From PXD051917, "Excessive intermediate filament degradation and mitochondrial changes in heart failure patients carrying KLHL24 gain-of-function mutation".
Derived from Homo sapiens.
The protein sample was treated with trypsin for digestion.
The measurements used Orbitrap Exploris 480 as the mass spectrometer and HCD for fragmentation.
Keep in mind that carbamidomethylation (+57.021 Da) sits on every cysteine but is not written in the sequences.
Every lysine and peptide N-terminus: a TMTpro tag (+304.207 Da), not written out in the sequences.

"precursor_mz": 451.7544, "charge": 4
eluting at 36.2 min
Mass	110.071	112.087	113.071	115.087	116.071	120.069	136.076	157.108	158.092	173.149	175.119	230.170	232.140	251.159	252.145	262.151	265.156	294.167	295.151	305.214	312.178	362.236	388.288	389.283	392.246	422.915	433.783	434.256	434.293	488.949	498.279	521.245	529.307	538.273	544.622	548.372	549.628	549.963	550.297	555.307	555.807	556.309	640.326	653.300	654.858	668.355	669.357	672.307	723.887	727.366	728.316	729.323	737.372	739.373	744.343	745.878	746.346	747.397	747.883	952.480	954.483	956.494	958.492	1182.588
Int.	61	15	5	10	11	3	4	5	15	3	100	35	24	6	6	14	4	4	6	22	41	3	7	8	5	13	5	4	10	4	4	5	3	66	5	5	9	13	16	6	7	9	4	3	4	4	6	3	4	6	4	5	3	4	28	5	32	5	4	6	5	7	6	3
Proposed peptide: EKERDPEHR
Match probability: 99%
Calculated mass: 1802.9884 Da
Backbone bonds with an ion: 6 of 8
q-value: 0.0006
Protein match: Vitamin K epoxide reductase complex subunit 1-like protein 1 (VKORC1L1, Q8N0U8)
Position in protein: 39-47
Measured neutral mass: 1802.988 Da
Peak identities: y1+ 175.119 | y2+ 312.178 | y4+ 538.273 | y5+ 653.300 | b1+ 434.256 | b2++ 433.783 | b5+++ 422.915 | b7+++ 498.279 | y1-H2O+ 157.108 | y1-NH3+ 158.092 | y2-H2O+ 294.167 | y2-NH3+ 295.151 | y4-NH3+ 521.245 | imm H 110.071 | imm R-NH3 112.087 | tag ion 305.214